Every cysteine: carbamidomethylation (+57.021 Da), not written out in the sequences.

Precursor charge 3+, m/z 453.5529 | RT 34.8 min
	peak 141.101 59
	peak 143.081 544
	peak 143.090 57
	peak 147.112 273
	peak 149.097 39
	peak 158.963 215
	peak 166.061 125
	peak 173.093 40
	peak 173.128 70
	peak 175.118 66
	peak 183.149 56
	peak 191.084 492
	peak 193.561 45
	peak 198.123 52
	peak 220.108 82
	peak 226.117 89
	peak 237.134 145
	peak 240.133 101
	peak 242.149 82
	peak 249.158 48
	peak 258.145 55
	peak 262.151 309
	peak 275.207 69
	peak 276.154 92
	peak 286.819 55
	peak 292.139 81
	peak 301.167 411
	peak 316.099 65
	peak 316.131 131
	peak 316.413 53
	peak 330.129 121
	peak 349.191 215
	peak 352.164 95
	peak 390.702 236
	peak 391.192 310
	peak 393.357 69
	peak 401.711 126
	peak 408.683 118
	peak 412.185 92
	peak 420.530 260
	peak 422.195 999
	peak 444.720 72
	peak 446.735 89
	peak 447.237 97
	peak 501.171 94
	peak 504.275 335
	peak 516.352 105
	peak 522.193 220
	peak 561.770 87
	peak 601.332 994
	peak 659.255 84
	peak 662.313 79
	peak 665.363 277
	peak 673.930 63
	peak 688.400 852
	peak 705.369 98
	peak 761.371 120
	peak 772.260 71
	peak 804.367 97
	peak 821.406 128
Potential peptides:
* VHDDGPHPLESR [uncertain, 50%]
* VHDDGPHPIESR [uncertain, 50%]
Leucine and isoleucine cannot be told apart here.
Assignments for the first candidate: y1 175.118, b2 237.134, y2 262.151, GPH internal 292.139, y5^2 301.167, b3 352.164, y3 391.192, y11^3 420.530, y8^2 446.735, y8^2 isotope 447.237, y4 504.275, y10^2 561.770, y5 601.332

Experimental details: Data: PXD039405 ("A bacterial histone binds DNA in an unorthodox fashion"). Conditions of this sample: organism: Bdellovibrio bacteriovorus; material: cells; extract: whole cell extract; method: Q Exactive, HCD, 120 min gradient. The digestion used trypsin. Fragmented by HCD.